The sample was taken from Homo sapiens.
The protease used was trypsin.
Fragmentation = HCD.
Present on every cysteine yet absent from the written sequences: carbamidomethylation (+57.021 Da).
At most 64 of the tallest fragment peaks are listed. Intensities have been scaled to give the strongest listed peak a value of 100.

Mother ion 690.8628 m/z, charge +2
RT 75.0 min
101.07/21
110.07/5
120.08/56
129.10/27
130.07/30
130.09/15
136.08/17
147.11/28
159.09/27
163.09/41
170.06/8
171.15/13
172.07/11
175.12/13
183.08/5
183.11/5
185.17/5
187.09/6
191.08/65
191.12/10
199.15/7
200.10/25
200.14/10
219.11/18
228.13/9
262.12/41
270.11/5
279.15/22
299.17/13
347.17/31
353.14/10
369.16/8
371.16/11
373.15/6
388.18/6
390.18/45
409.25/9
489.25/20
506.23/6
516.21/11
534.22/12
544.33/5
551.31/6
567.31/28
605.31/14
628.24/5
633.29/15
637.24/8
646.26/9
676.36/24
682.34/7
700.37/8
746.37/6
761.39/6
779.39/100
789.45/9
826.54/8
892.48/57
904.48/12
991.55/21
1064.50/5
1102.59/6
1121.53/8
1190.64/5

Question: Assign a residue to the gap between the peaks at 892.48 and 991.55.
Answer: The residue matching the gap of 99.07 is valine (V), residue mass 99.07.

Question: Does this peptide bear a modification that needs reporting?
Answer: Yes. To report: carbamylation on the N-terminus.

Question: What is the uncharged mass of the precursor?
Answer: (m/z − 1.00728) × 2 = 1379.711 Da.

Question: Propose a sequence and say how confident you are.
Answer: [+43.0058]-FAQVLPDGTYVK
Reliability: 99%

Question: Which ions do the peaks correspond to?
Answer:
mz,ion
101.07,immonium Q
120.08,immonium F
129.10,y1-H2O
130.09,y1-NH3
136.08,immonium Y
147.11,y1
163.09,a1
191.08,b1
200.10,internal-AQ
200.14,internal-QV-CO
228.13,internal-QV
262.12,b2
270.11,internal-PDG
299.17,internal-AQV
371.16,internal-PDGT
373.15,b3-NH3
390.18,b3
409.25,y3
489.25,b4
534.22,internal-PDGTY
551.31,y10-H2O 2+
567.31,y5
633.29,internal-PDGTYV
682.34,y6
761.39,y7-H2O
779.39,y7
892.48,y8
991.55,y9
1102.59,y10-NH3
1190.64,y11

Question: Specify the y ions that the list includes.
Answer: y1, y3, y5, y6, y7, y8, y9 and y11.

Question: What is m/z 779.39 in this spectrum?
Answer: The identity of the m/z 779.39 peak is y7: the last 7 residues (PDGTYVK), charge 1+.

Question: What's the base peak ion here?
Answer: It is y7 at m/z 779.39: the last 7 residues (PDGTYVK), charge 1+.

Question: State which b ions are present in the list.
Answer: b1, b2, b3 and b4.